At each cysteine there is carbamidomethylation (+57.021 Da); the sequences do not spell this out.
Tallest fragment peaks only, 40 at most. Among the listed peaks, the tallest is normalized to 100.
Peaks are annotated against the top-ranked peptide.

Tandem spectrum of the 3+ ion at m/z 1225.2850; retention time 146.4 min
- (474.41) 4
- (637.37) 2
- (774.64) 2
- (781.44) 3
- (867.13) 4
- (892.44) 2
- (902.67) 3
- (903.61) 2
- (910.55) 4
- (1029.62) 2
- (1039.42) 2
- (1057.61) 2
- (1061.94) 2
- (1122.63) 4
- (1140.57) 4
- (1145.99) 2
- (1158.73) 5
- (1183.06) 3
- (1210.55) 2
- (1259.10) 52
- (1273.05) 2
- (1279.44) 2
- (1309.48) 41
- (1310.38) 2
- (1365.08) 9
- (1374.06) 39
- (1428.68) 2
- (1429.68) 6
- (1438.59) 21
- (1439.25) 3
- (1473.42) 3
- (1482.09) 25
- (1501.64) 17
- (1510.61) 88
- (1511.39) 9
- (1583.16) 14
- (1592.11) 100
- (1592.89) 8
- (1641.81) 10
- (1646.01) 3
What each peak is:
- 474.41: b5-H2O
- 774.64: y7
- 781.44: b8-H2O
- 867.13: y17^2
- 902.67: y18^2
- 1029.62: a10
- 1039.42: b10-H2O
- 1057.61: b10
- 1061.94: y30^3
- 1140.57: b11-H2O
- 1145.99: y22^2
- 1158.73: b11
- 1210.55: y23^2
- 1259.10: y24^2
- 1309.48: y25^2
- 1365.08: y26-H2O^2
- 1374.06: y26^2
- 1438.59: y27^2
- 1482.09: y28^2
- 1501.64: y29-H2O^2 or y14
- 1510.61: y29^2
- 1583.16: y30-H2O^2
- 1592.11: y30^2
- 1641.81: y31^2
- 1646.01: y16
Interpretation: GAYTVYGSEETPEFLLLASGSEVSLAVEAAKDLEK, 99%
PTMs: none; Calculated mass: 3672.8298 Da; Matched intensity: 89%; Cleavages seen: 14 of 34; From protein: Transketolase (tkt, P66962); Organism: Staphylococcus aureus; Measured neutral mass: 3672.833 Da; Order taken from the database: G1-T4, F14-L17, G20-E28, A29-K35

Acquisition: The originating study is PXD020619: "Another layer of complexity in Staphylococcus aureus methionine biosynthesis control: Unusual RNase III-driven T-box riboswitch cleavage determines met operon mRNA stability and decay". Species: Staphylococcus aureus subsp. aureus str. Newman. Protease for the digest: trypsin. Dissociation method: CID. The fragment scans are low resolution (about ±0.5 m/z).